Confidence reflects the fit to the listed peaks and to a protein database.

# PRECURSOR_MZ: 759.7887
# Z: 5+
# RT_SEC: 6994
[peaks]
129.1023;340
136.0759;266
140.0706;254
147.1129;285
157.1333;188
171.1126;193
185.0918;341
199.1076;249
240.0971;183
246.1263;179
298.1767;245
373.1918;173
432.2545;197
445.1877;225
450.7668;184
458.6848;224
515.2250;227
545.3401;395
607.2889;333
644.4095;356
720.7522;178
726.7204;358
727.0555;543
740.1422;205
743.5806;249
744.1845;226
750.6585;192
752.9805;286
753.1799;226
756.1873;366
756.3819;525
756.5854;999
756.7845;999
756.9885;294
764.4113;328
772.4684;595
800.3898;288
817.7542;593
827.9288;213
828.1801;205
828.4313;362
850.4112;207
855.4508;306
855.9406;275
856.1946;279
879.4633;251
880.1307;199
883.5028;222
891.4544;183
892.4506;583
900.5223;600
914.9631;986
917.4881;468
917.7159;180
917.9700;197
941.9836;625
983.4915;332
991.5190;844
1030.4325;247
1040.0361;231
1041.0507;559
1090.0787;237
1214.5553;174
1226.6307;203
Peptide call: QTEQM(ox)YHLLAIC(cam)LVLHPQC(cam)VDESIQQVLREK
Confidence: strong, 90%
Mods: oxidation on M5, carbamidomethylation on C12 and carbamidomethylation on C19 | Molecular formula: C164H268N46O51S3 | Monoisotopic mass: 3793.8954 Da | Intensity explained: 56% | Bond coverage: 13 of 30 | Protein match: Eukaryotic translation initiation factor 3 subunit L (LOC113496841, A0A7E5VUJ5) | Location: 334-364 | Organism: Trichoplusia ni | Precursor neutral mass: 3793.907 Da
Fragment assignments: 129.1023 = y(1)-H2O+ | 136.0759 = Imm-Y | 147.1129 = y(1)+ | 373.1918 = internal C(cam)LV | 432.2545 = y(3)+ | 450.7668 = y(7)++ | 458.6848 = b(7)-H2O++ | 515.2250 = b(8)-H2O++ | 545.3401 = y(4)+ | 607.2889 = b(10)-H2O++ | 644.4095 = y(5)+ | 726.7204 = y(18)+++ | 727.0555 = y(18)+++ 13C | 756.1873 = parent-H2O^5 | 756.3819 = parent-NH3^5 | 756.5854 = parent-NH3^5 13C | 756.7845 = parent-NH3^5 13C2 | 756.9885 = parent-NH3^5 13C3 | 764.4113 = y(19)+++ | 772.4684 = y(6)+ | 800.3898 = b(13)-H2O++ | 817.7542 = y(20)+++ | 850.4112 = b(14)-NH3++ | 855.4508 = y(21)+++ | 883.5028 = y(7)-NH3+ | 900.5223 = y(7)+ | 914.9631 = y(15)++ | 983.4915 = y(16)++ | 1030.4325 = b(8)-NH3+ | 1040.0361 = y(17)++ | 1214.5553 = b(10)-NH3+

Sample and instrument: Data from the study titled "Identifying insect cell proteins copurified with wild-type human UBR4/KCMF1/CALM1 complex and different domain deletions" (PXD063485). Organism: Trichoplusia ni. Sample details: strain: High Five cells; material: purified recombinant human UBR4/KCMF1/CALM1 complex with copurified insect proteins; extract: HisTrap affinity and size-exclusion purification. Digestion enzyme: trypsin. Recorded with HCD fragmentation (instrument: Orbitrap Exploris 480).